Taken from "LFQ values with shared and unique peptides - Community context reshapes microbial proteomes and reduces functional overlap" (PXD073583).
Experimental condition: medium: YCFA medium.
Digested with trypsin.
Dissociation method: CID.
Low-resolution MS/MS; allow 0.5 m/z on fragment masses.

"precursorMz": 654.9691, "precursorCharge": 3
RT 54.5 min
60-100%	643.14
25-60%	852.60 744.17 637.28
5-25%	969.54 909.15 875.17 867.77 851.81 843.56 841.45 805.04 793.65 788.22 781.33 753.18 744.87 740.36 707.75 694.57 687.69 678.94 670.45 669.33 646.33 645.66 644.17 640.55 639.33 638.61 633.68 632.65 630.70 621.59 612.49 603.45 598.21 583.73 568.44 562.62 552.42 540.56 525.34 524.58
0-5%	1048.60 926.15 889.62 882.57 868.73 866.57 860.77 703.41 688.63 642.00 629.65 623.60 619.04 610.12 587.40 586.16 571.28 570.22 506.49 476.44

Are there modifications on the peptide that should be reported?
The answer is no.

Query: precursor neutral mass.
1961.885 Da, i.e. (m/z − 1.00728) × 3.

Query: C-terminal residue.
Lysine, written K.

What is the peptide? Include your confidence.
{"EISQMNYQQTAYEVMK": "very high, 99%"}

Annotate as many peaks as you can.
{"740.36": "y6", "669.33": "y5", "843.56": "b14^2", "630.70": "y10^2", "678.94": "y11-H2O^2", "841.45": "y7", "612.49": "b10^2", "670.45": "y5 M+1", "969.54": "y8", "571.28": "b5-H2O", "703.41": "b6"}